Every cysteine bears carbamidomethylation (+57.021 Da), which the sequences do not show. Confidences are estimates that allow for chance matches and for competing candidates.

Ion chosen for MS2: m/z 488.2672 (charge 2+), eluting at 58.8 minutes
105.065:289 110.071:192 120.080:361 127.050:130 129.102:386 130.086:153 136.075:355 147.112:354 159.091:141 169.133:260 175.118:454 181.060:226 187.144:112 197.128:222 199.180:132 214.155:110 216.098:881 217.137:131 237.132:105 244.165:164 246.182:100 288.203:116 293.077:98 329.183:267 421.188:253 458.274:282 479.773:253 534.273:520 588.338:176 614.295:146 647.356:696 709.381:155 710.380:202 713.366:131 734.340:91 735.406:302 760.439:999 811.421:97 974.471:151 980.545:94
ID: SQLLIMDR (confidence 99%)
Theoretical neutral mass: 974.5219 Da
Precursor error: -2.1 ppm
Matched intensity: 40%
Bond coverage: 5 of 7
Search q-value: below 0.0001
Protein: Syntaxin-binding protein 2 (STXBP2, Q15833)
Residues: 228-235
Taxon: Homo sapiens
Measured neutral mass: 974.520 Da
Assignments:
105.065 289 ?
110.071 192 ?
120.080 361 ?
127.050 130 ?
129.102 386 ?
130.086 153 ?
136.075 355 ?
147.112 354 ?
159.091 141 ?
169.133 260 ?
175.118 454 y1
181.060 226 ?
187.144 112 ?
197.128 222 ?
199.180 132 ?
214.155 110 ?
216.098 881 b2
217.137 131 ?
237.132 105 ?
244.165 164 ?
246.182 100 ?
288.203 116 ?
293.077 98 ?
329.183 267 b3
421.188 253 y3
458.274 282 ?
479.773 253 ?
534.273 520 y4
588.338 176 ?
614.295 146 ?
647.356 696 y5
709.381 155 ?
710.380 202 ?
713.366 131 ?
734.340 91 ?
735.406 302 ?
760.439 999 y6
811.421 97 ?
974.471 151 ?
980.545 94 ?

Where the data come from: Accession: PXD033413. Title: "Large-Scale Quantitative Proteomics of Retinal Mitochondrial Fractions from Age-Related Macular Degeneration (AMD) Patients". Sample source (organism): Homo sapiens. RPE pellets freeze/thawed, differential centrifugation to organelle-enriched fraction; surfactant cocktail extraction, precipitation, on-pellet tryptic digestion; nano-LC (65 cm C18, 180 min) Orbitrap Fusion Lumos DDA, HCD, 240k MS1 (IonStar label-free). Conditions of this sample: material: retinal pigment epithelium, organelle-enriched fraction; clinical group: no AMD (Minnesota Grading System stage 1). Proteolysis was carried out with trypsin. The peptides were measured on Orbitrap Fusion Lumos.